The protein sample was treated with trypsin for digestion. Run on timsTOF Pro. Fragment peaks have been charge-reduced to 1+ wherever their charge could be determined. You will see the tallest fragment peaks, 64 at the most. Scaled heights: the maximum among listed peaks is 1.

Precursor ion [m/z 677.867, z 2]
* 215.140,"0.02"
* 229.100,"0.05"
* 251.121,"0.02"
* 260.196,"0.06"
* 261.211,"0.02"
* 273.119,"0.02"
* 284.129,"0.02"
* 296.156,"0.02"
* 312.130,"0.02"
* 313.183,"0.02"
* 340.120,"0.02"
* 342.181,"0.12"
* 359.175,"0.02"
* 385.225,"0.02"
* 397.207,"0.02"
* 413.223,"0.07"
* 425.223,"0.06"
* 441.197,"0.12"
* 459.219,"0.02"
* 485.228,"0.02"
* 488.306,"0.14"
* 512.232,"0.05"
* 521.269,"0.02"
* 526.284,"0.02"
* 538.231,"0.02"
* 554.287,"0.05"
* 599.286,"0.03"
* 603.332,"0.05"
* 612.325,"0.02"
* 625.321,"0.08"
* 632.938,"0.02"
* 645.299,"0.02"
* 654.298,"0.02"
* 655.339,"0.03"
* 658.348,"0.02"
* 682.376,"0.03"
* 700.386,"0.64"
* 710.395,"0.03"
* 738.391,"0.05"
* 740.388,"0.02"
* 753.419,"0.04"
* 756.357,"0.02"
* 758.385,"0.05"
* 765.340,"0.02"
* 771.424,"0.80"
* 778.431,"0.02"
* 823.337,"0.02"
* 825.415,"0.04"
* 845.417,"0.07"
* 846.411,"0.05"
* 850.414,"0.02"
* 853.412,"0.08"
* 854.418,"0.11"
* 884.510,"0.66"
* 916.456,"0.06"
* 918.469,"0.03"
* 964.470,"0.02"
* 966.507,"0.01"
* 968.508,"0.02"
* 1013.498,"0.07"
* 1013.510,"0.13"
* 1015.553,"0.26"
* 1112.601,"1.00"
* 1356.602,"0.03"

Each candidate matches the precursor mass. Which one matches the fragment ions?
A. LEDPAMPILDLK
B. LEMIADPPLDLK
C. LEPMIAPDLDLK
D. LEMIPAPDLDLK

It is C, LEPMIAPDLDLK. Matched b and y fragment ions: 3 for A, 3 for B, 9 for C and 7 for D.

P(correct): 99%
Fragment matches:
| m/z | ion |
|---|---|
| 260.20 | y2 |
| 488.31 | y4 |
| 603.33 | y5 |
| 700.39 | y6 |
| 771.42 | y7 |
| 884.51 | y8 |
| 1015.55 | y9 |
| 1112.60 | y10 |
| 655.34 | b6 |
| 682.38 | y6-H2O |
| 342.18 | y6-NH3++ |
| 753.42 | y7-H2O |
| 612.33 | y11-H2O++ |
| 215.14 | a2 |
| 229.10 | internal-PM |
| 397.21 | internal-IAPD |
| 413.22 | internal-PMIA |
| 441.20 | internal-PDLD |